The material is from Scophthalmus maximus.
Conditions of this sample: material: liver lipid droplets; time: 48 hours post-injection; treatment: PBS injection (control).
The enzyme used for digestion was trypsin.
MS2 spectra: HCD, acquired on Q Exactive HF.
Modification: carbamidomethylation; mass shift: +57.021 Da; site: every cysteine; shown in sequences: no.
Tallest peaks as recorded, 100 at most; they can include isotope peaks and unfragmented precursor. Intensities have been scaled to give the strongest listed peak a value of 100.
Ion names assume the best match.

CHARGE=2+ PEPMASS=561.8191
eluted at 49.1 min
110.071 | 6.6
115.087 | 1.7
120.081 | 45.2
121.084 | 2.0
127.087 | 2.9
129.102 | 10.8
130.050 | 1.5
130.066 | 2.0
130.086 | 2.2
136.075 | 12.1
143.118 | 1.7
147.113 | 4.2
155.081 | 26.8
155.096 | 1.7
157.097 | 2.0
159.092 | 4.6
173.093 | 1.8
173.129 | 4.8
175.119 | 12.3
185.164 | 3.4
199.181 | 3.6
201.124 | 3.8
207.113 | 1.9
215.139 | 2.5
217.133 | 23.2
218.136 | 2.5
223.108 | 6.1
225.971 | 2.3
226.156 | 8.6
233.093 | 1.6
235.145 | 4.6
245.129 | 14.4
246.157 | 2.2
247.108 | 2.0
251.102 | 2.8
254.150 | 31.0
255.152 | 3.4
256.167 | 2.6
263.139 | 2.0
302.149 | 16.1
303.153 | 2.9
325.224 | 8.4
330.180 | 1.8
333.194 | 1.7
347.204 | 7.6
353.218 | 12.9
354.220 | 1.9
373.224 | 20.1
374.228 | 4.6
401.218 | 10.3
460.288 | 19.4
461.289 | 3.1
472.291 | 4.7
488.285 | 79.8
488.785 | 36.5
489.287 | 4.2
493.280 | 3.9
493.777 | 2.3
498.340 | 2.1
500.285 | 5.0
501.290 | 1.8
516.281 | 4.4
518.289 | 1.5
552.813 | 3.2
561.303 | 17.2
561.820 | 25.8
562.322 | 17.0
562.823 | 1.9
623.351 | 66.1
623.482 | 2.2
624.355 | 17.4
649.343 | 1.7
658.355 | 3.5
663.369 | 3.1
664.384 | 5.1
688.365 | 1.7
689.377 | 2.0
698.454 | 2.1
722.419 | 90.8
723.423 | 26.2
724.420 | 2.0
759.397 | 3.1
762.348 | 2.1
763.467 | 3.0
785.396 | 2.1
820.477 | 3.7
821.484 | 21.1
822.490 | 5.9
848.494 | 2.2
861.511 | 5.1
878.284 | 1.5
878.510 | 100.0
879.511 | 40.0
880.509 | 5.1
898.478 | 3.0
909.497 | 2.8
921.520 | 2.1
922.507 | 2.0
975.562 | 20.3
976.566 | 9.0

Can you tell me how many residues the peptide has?
It has 10 residues.

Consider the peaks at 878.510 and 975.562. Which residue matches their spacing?
Difference 97.052, in line with proline (P) (residue mass 97.053).

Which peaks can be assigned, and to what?
ion	m/z
y1 +R	175.119
y2 +A	246.157
y3 +T	347.204
y4 +L	460.288
y5 +Y	623.351
y6 +V	722.419
y7 +V	821.484
y8 +G	878.510
y9 +P	975.562
y9^2	488.285
b2 +FP	245.129
b3 +G	302.149
b4 +V	401.218
b5 +V	500.285
y3-NH3	330.180
a2	217.133
a4	373.224
a5	472.291
parent-H2O^2	552.813
parent^2	561.820
internal-PG-CO	127.087
internal-GV-CO	129.102
internal-PG	155.081
internal-GV	157.097
internal-TA	173.093
internal-LT	215.139
internal-VY-CO	235.145
internal-PGV	254.150
internal-GVV	256.167
internal-VY	263.139
internal-PGVV	353.218
internal-PGVVY	516.281
imm F	120.081
imm Y	136.075
imm F iso1	121.084
a2 iso1	218.136
internal-PGV iso1	255.152
b3 iso1	303.153
internal-PGVV iso1	354.220
a4 iso1	374.228
y4 iso1	461.289
y9^2 iso1	488.785
y9^2 iso2	489.287
b5 iso1	501.290
parent^2 iso1	562.322
parent^2 iso2	562.823
y5 iso1	624.355
y6 iso1	723.423
y6 iso2	724.420
y7 iso1	822.490
y8 iso1	879.511
y8 iso2	880.509
y9 iso1	976.566

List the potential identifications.
- FPGVVYLTAR | 99%

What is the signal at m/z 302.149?
The peak at m/z 302.149 comes from b3, that is, the first 3 residues (FPG), charge 1+.